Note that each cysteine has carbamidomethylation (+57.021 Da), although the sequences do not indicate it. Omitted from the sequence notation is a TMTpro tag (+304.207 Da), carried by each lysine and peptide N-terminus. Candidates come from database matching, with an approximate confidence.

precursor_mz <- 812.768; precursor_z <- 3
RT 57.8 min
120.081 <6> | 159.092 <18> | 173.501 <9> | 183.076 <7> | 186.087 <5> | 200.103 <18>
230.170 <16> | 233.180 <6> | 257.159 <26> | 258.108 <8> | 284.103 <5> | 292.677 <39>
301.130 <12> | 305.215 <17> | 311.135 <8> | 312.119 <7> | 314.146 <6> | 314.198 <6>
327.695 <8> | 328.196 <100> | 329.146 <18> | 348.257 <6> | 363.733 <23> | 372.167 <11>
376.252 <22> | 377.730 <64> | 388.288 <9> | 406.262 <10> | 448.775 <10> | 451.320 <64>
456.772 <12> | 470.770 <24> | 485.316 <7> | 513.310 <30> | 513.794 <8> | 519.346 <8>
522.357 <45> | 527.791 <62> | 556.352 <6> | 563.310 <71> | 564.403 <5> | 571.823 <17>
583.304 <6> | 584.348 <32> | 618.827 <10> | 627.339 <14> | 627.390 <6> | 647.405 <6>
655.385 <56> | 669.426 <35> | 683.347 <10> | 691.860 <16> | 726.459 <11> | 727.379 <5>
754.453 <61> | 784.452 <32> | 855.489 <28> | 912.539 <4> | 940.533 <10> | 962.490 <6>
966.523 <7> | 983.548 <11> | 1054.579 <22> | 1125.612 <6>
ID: AHAAVWNAQEAQADFAK
Match confidence: 99%
Molecular formula: C97[13C]14H168N26[15N]4O31; Matched intensity: 86%; Measured neutral mass: 2435.282 Da
Peak labels:
m/z 451.320: y1
m/z 522.357: y2
m/z 669.426: y3
m/z 784.452: y4
m/z 855.489: y5
m/z 983.548: y6
m/z 962.490: y15²⁺
m/z 376.252: b1
m/z 513.310: b2
m/z 257.159: b2²⁺
m/z 584.348: b3
m/z 292.677: b3²⁺
m/z 655.385: b4
m/z 328.196: b4²⁺
m/z 754.453: b5
m/z 377.730: b5²⁺
m/z 940.533: b6
m/z 470.770: b6²⁺
m/z 1054.579: b7
m/z 527.791: b7²⁺
m/z 1125.612: b8
m/z 563.310: b8²⁺
m/z 627.339: b9²⁺
m/z 691.860: b10²⁺
m/z 727.379: b11²⁺
m/z 966.523: y6-NH3
m/z 618.827: b9-NH3²⁺
m/z 683.347: b10-NH3²⁺
m/z 348.257: a1
m/z 485.316: a2
m/z 556.352: a3
m/z 627.390: a4
m/z 726.459: a5
m/z 912.539: a6
m/z 186.087: int NA
m/z 200.103: int AQ
m/z 258.108: int QE
m/z 301.130: int WN
m/z 311.135: int AQE-H2O
m/z 314.146: int NAQ
m/z 329.146: int AQE
m/z 372.167: int WNA
m/z 120.081: immonium F
m/z 159.092: immonium W
m/z 305.215: cleaved tag

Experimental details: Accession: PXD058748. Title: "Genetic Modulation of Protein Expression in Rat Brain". The sample was prepared from Rattus norvegicus. Recorded for this sample: material: whole brain. Protein cleavage by trypsin. Which instrument and fragmentation? Orbitrap Fusion and HCD.